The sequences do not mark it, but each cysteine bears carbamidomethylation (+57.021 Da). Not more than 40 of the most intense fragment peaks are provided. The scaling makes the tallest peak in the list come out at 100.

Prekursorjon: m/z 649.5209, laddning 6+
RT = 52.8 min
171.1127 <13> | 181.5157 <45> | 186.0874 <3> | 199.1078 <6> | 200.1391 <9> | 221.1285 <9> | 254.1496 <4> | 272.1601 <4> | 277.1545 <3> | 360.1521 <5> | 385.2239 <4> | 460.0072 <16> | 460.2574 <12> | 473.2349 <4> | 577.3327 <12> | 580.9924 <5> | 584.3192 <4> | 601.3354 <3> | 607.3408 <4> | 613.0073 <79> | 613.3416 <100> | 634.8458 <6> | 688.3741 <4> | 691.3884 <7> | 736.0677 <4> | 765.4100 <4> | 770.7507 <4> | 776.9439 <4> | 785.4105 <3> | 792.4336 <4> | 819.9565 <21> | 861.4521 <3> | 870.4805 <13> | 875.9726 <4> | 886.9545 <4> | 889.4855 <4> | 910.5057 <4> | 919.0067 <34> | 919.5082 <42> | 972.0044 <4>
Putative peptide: GITFGGAPLGHSVIYLSSANIPTSGLLDLHYVNVRPR
Conf.: 90%
Theoretical neutral mass: 3891.0795 Da
Mass error: +0.6 ppm
Bond coverage: 10 of 36
Protein match: Flagellar associated protein (CHLRE_03g144887v5, A0A2K3DV63)
Position in protein: 2170-2206
Species: Chlamydomonas reinhardtii
Precursor neutral mass: 3891.082 Da
Order taken from the database: G1-I2, F4-L16, S17-N20, S24-L26, L29-R37
Assignments: 577.33 = y9++ | 385.22 = y9+++ | 634.85 = y10++ +D | 691.39 = y11++ +L | 819.96 = y14++ +SGL | 870.48 = y15++ +T | 919.01 = y16++ +P | 613.01 = y16+++ | 171.11 = b2 +GI | 272.16 = b3 +T | 792.43 = b16++ | 972.00 = b20++ | 254.15 = b3-H2O | 186.09 = int AN | 199.11 = int PT | 277.15 = int IY | 360.15 = int SSAN | 613.34 = y16+++ iso1 | 919.51 = y16++ iso1

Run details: The specimen is from Chlamydomonas reinhardtii. Recorded for this sample: strain: CC-4422 (dhc1b-3, mt+); genotype: dhc1b-3 temperature-sensitive dynein-2 heavy chain mutant; material: cilia; treatment: 34 °C for 10 hours, in situ DSSO cross-linking; medium: Tris-acetate-phosphate (TAP); extract: DSSO cross-linked peptides, size exclusion chromatography fraction; fraction: SEC B2. Enzyme: trypsin. Acquisition instrument: Orbitrap Eclipse.